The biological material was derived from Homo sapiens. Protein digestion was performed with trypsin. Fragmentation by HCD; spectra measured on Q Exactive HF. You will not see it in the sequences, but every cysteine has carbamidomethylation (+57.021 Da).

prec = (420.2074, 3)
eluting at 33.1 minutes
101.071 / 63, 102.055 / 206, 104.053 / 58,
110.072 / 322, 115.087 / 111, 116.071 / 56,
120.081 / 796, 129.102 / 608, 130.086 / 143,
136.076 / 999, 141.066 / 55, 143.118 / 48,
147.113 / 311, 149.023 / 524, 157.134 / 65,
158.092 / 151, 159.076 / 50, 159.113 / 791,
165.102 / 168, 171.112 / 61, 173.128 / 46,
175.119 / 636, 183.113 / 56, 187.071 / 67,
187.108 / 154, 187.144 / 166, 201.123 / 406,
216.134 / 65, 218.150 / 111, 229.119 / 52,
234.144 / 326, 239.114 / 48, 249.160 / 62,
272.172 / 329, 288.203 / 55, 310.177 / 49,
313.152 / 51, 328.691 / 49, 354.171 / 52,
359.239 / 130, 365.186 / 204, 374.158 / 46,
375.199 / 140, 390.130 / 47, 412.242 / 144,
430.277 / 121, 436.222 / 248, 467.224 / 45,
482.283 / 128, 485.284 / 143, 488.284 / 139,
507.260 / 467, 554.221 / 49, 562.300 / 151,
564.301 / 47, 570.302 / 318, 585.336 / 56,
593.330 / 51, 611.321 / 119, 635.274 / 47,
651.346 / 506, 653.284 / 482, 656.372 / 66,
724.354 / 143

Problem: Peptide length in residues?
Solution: The peptide has 12 residues.

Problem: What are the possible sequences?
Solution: VTHEDAVAAMSK
Certainty: confident, 99%
Not ruled out: -

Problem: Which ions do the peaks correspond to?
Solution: y1 147.113; y2 234.144; y3 365.186; y4 436.222; y5 507.260; b2 201.123; b4 467.224; b6 653.284; y1-H2O 129.102; y1-NH3 130.086; y2-H2O 216.134; b2-H2O 183.113; b6-H2O 635.274; a2 173.128; E immonium 102.055; M immonium 104.053; H immonium 110.072

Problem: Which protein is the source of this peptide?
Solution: Heterogeneous nuclear ribonucleoprotein H3 (HNRNPH3, P31942), residues 242 to 253.

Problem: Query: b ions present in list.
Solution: b2, b4 and b6.

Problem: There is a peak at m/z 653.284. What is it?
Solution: Ion: b6. m/z: 653.284. Corresponds to the first 6 residues (VTHEDA), charge 1+.

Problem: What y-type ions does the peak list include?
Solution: y1, y2, y3, y4 and y5.